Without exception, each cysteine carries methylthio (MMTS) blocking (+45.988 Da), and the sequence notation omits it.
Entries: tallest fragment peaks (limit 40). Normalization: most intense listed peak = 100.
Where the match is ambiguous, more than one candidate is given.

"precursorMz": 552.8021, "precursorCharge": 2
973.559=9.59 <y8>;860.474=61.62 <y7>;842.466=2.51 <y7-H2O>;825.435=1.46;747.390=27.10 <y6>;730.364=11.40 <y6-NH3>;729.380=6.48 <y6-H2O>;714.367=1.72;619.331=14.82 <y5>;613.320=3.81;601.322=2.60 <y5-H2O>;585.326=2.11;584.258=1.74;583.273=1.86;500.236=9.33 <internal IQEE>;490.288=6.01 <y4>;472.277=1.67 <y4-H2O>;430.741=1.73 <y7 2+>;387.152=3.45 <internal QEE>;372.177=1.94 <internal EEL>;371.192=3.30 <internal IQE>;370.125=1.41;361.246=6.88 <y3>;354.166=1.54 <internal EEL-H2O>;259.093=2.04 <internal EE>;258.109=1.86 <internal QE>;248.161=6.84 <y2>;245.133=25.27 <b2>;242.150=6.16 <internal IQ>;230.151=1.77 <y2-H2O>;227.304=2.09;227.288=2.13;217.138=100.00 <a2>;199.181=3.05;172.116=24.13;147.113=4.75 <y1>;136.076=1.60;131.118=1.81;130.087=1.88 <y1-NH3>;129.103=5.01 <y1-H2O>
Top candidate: MIIQEELTK
Confidence in the match: 99%
Modified residues: none | Chemical formula: C48H85N11O16S | Calculated monoisotopic mass: 1103.5896 Da | Precursor mass error: +0.0 ppm | Cleavages seen: 8 of 8 | Neutral mass: 1103.590 Da | Residues the ladder does not order: none

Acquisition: The sample derives from Arabidopsis thaliana. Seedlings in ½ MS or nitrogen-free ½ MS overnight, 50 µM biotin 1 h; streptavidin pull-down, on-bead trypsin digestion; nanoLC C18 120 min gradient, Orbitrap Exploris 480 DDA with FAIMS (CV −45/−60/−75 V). Sample conditions: strain: Col-0; material: seedlings, 7-day-old; extract: streptavidin pull-down of biotinylated proteins, on-bead trypsin digest. The proteins underwent trypsin digestion. Measured on Orbitrap Exploris 480 (HCD).